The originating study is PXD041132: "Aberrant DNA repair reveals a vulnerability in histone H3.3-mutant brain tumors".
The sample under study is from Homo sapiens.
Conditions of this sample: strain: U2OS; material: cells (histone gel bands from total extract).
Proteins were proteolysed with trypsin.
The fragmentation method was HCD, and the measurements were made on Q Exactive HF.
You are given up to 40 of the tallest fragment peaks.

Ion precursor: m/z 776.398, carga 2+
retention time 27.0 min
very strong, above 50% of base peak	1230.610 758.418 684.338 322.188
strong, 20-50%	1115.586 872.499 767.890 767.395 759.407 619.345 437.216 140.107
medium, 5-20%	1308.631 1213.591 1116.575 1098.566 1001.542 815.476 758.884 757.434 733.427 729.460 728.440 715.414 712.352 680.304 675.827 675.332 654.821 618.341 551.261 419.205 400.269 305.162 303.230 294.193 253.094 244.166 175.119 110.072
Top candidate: K[Propionyl]HDNEGSGSK[Propionyl]RPK (80%) / [Propionyl]-KHDNEGSGSK[Propionyl]RPK (5%)
The site of the modification is ambiguous.
Protein: X-ray repair cross-complementing protein 6 (XRCC6, P12956)
Interpreted peaks for the first candidate:
- 110.07: immonium H
- 244.17: y2
- 253.09: int(HD)
- 294.19: a2
- 305.16: b2-NH3
- 322.19: b2
- 400.27: y3
- 419.21: b3-H2O
- 437.22: b3
- 551.26: b4
- 654.82: b11++
- 675.33: y12-H2O++
- 675.83: y12-NH3++
- 680.30: b5
- 684.34: y12++
- 728.44: y6
- 767.40: precursor-H2O++
- 767.89: precursor-NH3++
- 815.48: y7
- 872.50: y8
- 1001.54: y9
- 1098.57: y10-NH3
- 1115.59: y10
- 1213.59: y11-NH3
- 1230.61: y11
- 1308.63: b11